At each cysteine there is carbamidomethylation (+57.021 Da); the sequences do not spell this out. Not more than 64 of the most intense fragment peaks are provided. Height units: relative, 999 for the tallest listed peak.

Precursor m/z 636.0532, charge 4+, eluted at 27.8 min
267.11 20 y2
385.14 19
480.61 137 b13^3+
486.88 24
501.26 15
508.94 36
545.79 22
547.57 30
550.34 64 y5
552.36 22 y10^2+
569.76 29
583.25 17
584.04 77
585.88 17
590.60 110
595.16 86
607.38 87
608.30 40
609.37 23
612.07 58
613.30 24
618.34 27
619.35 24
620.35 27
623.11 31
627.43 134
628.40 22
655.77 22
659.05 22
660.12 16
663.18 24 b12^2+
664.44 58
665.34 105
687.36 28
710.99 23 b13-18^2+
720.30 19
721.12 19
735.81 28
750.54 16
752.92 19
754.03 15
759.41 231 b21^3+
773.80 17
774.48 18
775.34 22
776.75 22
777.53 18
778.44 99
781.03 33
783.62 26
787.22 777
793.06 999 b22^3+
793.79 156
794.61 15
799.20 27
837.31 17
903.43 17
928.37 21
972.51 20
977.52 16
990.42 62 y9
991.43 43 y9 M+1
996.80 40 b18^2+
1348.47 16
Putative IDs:
  TREENGAVKTHTNISESHPN(deam)ATF (confidence 0.75)
  TREEN(deam)GAVKTHTNISESHPNATF (confidence 0.15)
Too few site-determining ions to place the modification firmly.

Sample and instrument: Species of origin: Homo sapiens. Peptides were generated by digestion with chymotrypsin. Tandem mass spectra were obtained by CID. Expect fragment mass errors of up to 0.5 m/z.